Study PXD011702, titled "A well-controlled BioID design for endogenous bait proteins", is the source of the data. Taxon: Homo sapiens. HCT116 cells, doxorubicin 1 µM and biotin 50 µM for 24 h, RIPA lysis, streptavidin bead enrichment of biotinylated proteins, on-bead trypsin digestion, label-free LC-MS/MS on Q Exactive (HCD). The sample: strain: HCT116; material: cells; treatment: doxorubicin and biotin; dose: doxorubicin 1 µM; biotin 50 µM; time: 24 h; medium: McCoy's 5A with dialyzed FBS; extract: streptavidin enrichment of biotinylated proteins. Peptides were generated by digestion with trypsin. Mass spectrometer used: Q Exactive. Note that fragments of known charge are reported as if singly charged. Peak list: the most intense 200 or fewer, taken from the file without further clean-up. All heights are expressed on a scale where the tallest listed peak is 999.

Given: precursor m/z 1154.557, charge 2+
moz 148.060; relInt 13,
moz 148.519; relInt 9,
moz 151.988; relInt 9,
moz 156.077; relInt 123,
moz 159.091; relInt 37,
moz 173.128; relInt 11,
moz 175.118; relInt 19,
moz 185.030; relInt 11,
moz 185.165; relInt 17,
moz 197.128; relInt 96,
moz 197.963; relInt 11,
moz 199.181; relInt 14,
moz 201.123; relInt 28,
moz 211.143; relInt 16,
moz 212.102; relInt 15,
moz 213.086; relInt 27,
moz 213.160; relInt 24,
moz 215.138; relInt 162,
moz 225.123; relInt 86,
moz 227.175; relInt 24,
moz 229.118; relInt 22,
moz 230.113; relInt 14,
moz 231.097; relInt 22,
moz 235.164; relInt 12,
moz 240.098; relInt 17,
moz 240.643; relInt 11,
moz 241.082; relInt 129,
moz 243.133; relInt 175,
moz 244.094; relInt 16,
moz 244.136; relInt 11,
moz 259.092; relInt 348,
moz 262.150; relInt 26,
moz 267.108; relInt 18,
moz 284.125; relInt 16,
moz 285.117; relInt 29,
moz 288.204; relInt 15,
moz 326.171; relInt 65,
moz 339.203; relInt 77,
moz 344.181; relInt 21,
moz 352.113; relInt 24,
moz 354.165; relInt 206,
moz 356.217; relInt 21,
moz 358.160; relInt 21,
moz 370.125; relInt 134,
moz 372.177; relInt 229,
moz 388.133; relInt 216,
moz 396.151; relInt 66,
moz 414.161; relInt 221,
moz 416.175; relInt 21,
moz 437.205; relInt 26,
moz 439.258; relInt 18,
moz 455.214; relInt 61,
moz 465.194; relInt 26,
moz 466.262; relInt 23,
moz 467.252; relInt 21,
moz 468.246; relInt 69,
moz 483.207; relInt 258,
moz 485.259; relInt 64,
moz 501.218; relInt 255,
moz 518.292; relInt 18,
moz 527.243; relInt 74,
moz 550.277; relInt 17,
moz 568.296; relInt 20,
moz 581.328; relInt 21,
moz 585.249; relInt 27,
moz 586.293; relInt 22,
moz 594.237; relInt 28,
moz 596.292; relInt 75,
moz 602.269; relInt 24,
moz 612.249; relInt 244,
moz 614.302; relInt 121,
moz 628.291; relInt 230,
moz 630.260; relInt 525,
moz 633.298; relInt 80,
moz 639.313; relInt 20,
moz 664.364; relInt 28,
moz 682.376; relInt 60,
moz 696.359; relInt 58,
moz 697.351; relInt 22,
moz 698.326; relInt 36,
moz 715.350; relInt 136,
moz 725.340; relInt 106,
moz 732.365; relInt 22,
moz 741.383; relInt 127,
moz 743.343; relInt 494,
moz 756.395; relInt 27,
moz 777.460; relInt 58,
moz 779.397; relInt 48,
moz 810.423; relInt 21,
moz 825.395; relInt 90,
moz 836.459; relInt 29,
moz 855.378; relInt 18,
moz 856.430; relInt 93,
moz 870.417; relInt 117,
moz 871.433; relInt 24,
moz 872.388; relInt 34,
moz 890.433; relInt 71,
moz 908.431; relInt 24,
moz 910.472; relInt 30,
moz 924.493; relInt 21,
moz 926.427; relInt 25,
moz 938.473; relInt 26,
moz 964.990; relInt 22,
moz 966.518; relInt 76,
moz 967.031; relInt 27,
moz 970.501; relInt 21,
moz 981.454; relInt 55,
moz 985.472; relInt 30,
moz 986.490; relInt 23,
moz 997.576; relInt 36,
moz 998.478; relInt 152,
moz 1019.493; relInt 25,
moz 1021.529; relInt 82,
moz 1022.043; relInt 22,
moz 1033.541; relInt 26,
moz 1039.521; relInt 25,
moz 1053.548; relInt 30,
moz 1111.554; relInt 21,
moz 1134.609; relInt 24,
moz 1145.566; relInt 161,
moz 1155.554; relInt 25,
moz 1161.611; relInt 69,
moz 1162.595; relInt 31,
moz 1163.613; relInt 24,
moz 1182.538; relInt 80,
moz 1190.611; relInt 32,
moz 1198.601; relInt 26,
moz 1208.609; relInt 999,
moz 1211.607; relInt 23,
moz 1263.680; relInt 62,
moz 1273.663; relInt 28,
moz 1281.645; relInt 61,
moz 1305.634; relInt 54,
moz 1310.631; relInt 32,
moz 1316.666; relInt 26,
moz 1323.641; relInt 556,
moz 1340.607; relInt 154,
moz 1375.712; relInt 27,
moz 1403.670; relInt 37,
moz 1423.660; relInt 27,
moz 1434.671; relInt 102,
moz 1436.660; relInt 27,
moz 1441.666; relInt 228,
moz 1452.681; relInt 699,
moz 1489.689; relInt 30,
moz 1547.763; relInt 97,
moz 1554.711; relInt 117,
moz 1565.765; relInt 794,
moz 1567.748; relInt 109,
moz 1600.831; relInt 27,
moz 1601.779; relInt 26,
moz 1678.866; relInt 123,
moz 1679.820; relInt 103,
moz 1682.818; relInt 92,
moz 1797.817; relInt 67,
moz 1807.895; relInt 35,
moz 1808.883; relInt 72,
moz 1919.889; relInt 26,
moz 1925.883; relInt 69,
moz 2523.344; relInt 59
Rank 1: ELEEEIIEDPIQELTIEEH
Certainty: 0.99
Formula: C100H158N22O40
Calculated mass: 2307.1006 Da
Backbone bonds with an ion: 17 of 18
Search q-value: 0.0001
Species: Homo sapiens
Cleavage: one end was not made by the enzyme
Residues the ladder does not order: E1-L2
Interpreted peaks: 156.077 y1; 199.181 int. II-CO; 211.143 int. PI; 213.086 int. DP; 215.138 a2; 225.123 b2-H2O; 227.175 int. II; 231.097 int. EE-CO; 241.082 int. EE-H2O; 243.133 b2; 244.136 b2 13C; 259.092 int. EE; 267.108 y2-H2O; 285.117 y2; 326.171 int. DPI; 339.203 int. PIQ; 344.181 a3; 354.165 b3-H2O; 356.217 int. EII; 358.160 int. IED; 370.125 int. EEE-H2O; 372.177 b3; 388.133 int. EEE; 396.151 y3-H2O; 414.161 y3; 455.214 int. IEDP; 468.246 int. PIQE; 483.207 b4-H2O; 485.259 int. EEII; 501.218 b4; 527.243 y4; 581.328 int. PIQEL; 596.292 y10-NH3^2+; 602.269 a5; 612.249 b5-H2O; 628.291 y5; 630.260 b5; 682.376 int. PIQELT; 715.350 a6; 725.340 b6-H2O; 741.383 y6; 743.343 b6; 856.430 b7; 870.417 y7; 981.454 y8-NH3; 985.472 b8; 998.478 y8; 1111.554 y9; 1190.611 y10-H2O; 1208.609 y10; 1305.634 y11-H2O; 1310.631 b11; 1323.641 y11; 1434.671 y12-H2O; 1452.681 y12; 1547.763 y13-H2O; 1565.765 y13; 1567.748 b13; 1678.866 y14; 1807.895 y15; 1808.883 y15 13C; 1919.889 y16-NH3